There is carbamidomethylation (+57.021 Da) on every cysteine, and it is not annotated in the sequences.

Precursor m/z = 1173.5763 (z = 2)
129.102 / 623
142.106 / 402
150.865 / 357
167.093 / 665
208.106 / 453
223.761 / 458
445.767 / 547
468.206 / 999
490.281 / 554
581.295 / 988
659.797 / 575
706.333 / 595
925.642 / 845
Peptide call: [Gln->pyro-Glu]-QIENLQATLGSQTSSWETLEK
Match confidence: uncertain, 60%
Could also be: something unlisted (uncertain, 40%)
Observed mass: 2345.138 Da
Marked peaks:
468.21	b4
581.30	b5
129.10	y1-H2O
490.28	y4

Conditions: Derived from Mus musculus. Sample details: material: keratinocytes; genotype: Cre-inducible TurboID-MAP3K1 transgenic. The peptides result from digestion with trypsin. Peptides were fragmented with HCD and the spectra were recorded on Orbitrap Eclipse.